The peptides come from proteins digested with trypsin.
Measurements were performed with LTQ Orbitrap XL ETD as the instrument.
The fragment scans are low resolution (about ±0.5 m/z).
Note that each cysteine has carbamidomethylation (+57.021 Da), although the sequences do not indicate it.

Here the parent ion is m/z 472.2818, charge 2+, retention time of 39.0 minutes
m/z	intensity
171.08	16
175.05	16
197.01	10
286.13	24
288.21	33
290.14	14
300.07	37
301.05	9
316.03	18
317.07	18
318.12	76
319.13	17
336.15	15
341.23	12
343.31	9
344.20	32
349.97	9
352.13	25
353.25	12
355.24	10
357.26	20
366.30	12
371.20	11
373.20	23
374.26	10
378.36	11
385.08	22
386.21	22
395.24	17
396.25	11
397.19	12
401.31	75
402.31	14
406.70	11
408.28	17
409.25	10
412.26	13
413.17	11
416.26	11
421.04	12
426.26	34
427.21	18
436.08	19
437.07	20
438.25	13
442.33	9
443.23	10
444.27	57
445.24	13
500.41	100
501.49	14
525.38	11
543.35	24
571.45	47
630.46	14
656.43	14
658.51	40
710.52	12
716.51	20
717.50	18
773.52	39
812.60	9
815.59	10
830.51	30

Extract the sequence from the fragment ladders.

A neutral mass of 942.549 Da follows from the precursor at m/z 472.2818 with charge 2+.

Here is the y series, read from the C-terminus and starting from water plus a proton (19.018):
y1 175.05: +156.03 = R
y2 288.21: +113.16 = L/I
y3 401.31: +113.10 = L/I
y4 500.41: +99.10 = V
y5 571.45: +71.04 = A
y6 658.51: +87.06 = S
y7 773.52: +115.01 = D
y8 830.51: +56.99 = G
From: last y ion; to: whole peptide (MH+); difference: 113.05 = L/I

b ladder from the N-terminus, baseline proton = 1.007:
b2 171.08: +170.07 = a gap that could be A + V, or G + L/I
b3 286.13: +115.05 = D
b4 373.20: +87.07 = S
b5 444.27: +71.07 = A
b6 543.35: +99.08 = V
b7 656.43: +113.08 = L/I
Mass difference, last b ion to MH+ minus H2O: 269.12 = a gap that could be L/I + R

Result: LGDSAVLIR, 942.550 Da (calculated). Caveat: nothing in these steps tells L from I.

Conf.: secure
Peaks accounted for: 175.05 = y1; 288.21 = y2; 401.31 = y3; 500.41 = y4; 571.45 = y5; 658.51 = y6; 773.52 = y7; 830.51 = y8; 171.08 = b2; 286.13 = b3; 373.20 = b4; 444.27 = b5; 543.35 = b6; 656.43 = b7; 355.24 = b4-H2O; 426.26 = b5-H2O; 402.31 = y3+i; 445.24 = b5+i; 501.49 = y4+i